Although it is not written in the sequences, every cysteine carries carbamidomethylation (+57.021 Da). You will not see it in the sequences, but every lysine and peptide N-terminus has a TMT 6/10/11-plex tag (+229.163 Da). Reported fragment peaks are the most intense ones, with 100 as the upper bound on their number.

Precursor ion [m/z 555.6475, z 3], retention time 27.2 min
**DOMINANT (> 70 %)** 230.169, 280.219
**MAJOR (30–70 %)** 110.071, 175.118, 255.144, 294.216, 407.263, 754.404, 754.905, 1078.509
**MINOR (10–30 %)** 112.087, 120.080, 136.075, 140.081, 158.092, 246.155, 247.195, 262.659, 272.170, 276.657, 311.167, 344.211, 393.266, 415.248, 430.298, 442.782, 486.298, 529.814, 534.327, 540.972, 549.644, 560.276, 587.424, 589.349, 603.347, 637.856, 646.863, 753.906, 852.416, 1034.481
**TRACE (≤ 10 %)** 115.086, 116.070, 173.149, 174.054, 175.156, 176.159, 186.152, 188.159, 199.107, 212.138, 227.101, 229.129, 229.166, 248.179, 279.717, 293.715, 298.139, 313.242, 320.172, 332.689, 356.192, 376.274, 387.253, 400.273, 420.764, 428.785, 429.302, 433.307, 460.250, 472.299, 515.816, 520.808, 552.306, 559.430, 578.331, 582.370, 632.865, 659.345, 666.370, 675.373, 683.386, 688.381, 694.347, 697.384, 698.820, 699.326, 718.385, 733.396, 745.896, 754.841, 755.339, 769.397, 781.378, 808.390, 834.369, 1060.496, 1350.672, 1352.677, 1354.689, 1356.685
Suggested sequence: KPEASSFSTPR
P(correct): 99%
Error: -5.5 ppm
Matched intensity: 45%
Protein match: Ribosomal L1 domain-containing protein 1 (Rsl1d1, Q8BVY0)
Location: 421-431
Protein's organism: Mus musculus
Residues whose order the peaks leave open: P2-E3
Fragment assignments: immonium R-NH3 = 112.087, immonium F = 120.080, y1-NH3 = 158.092, y1 = 175.118, whole tag = 230.169, y2-NH3 = 255.144, y2 = 272.170, b1++ = 294.216, int(PEA) = 298.139, y3-NH3 = 356.192, b3++ = 407.263, b4++ = 442.782, y4 = 460.250, b5++ = 486.298, b6-H2O++ = 520.808, b6++ = 529.814, parent-H2O+++ = 549.644, a1 = 559.430, b1 = 587.424, b7++ = 603.347, b8-H2O++ = 637.856, b8++ = 646.863, b9-H2O++ = 688.381, y6 = 694.347, b9++ = 697.384, y7 = 781.378, y8 = 852.416, y10-H2O = 1060.496, y10 = 1078.509

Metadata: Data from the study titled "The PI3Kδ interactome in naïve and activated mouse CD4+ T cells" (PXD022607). Species sampled: Mus musculus. Sample conditions: material: CD4+ T cell blasts; extract: streptavidin affinity purification; mixed: p110δ-AviTag vs control pull-down, unstimulated vs TCR-stimulated. Digested with trypsin. Note that the data were acquired on Q Exactive Plus with HCD fragmentation.